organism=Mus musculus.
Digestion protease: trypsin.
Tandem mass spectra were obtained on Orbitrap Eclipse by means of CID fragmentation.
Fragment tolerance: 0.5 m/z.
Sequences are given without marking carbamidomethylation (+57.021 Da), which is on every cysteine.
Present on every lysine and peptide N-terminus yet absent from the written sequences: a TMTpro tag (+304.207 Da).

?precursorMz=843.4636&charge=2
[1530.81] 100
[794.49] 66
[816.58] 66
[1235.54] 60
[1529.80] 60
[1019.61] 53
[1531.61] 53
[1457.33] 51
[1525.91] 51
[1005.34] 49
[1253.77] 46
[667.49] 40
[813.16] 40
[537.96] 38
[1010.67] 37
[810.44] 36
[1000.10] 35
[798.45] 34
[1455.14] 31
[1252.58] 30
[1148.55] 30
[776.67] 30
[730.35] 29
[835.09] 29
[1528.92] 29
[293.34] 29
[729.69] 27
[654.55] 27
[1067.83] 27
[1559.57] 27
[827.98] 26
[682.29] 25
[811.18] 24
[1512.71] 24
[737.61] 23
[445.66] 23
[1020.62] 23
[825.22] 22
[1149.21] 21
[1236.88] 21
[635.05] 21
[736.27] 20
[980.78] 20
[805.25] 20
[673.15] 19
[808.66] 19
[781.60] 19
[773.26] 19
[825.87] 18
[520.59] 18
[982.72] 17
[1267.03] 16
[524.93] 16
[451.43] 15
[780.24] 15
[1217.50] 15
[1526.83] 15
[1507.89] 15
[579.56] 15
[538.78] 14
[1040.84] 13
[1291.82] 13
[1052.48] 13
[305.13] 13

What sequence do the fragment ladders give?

Precursor (2+) at m/z 843.4636: neutral mass 1684.913 Da.

Series: y; read from: C-terminus; start: water plus a proton (19.018):
y1 451.43: +432.41 = K(+304.21)
y3 667.49: +216.06 = a gap that may be D + T, or E + S (this step gives no order)
y4 780.24: +112.75 = L/I
y6 1010.67: +230.43 = a gap that may be D + D, or E + T, or M + V (this step gives no order)
y8 1252.58: +241.91 = a gap that may be E + L/I, or N + Q (this step gives no order)
Intact peptide (MH+) less the final y ion: 433.34 = E with the terminal +304.21

b-ion series, N-terminus onward, starting at 1.007 (a proton):
b(n) 805.25: +804.24 = an unresolved gap
b(n) 1019.61: +214.36 = a gap that may be D + V, or L/I + T (this step gives no order)
b(n) 1148.55: +128.94 = E
b(n) 1235.54: +86.99 = S
Whole peptide (MH+, less water) minus the last b ion: 432.37 = K(+304.21)

The complement of y 1010.67 lies 128.99 from b 805.25: E
The complement of y 780.24 lies 101.44 from b 805.25: T

Partial sequence: E[241.91 Da]ETLESK. Leu and Ile weigh the same, so both are written L.

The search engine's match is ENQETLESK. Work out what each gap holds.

NQ accounts for the 241.91 gap (calc. 242.102).
The peptide's calculated mass is 1684.913 Da.

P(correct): 99%
Peak assignments:
451.43,y1
667.49,y3
780.24,y4
1010.67,y6
1252.58,y8
805.25,b4
1019.61,b6
1148.55,b7
1235.54,b8
1217.50,b8-H2O
1020.62,b6 iso1